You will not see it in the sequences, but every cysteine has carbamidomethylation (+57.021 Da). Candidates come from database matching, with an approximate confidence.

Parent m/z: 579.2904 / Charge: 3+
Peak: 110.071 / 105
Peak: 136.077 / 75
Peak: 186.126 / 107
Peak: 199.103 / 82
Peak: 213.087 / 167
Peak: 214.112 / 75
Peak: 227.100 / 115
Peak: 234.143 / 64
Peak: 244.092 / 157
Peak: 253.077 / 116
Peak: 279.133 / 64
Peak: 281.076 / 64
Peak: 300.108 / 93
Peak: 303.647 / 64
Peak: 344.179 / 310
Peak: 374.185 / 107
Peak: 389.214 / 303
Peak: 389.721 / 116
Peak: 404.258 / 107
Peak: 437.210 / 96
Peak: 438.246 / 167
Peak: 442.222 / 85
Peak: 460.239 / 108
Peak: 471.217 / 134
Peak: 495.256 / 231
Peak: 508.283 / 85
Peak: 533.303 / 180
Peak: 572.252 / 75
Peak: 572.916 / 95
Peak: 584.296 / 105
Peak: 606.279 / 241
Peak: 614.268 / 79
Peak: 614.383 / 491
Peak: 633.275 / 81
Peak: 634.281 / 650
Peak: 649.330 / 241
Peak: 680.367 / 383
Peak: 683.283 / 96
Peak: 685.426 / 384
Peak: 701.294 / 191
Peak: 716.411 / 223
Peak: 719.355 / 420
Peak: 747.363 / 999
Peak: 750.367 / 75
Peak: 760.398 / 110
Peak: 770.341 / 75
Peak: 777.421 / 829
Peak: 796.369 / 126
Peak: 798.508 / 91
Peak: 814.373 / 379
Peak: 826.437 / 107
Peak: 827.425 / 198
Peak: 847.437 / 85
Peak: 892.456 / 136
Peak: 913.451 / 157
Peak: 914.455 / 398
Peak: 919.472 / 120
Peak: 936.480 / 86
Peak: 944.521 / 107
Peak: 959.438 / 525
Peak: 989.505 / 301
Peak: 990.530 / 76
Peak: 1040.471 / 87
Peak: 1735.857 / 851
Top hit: CRPGYLPDPFETRK
Confidence in the match: 99%
Not ruled out: none found
Molecular formula: C77H118N22O22S
Calculated monoisotopic mass: 1734.8512 Da
Precursor mass error: -1.0 ppm
Cleavages seen: 8 of 13
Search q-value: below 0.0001
Interpreted peaks: Y immonium at 136.077 | b(2)-NH3 at 300.108 | b(6)++ at 374.185 | y(6)++ at 389.214 | y(3) at 404.258 | b(4) at 471.217 | y(8)++ at 495.256 | y(4) at 533.303 | a(5) at 606.279 | b(5) at 634.281 | y(5) at 680.367 | b(6) at 747.363 | y(6)-NH3 at 760.398 | y(6) at 777.421 | y(7) at 892.456 | b(8) at 959.438 | y(8) at 989.505 | p at 1735.857

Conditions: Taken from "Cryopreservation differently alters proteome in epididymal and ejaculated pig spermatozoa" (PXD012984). The material is from Sus scrofa domesticus. Sample details: material: spermatozoa. Proteins were digested with trypsin. Acquired on TripleTOF 5600.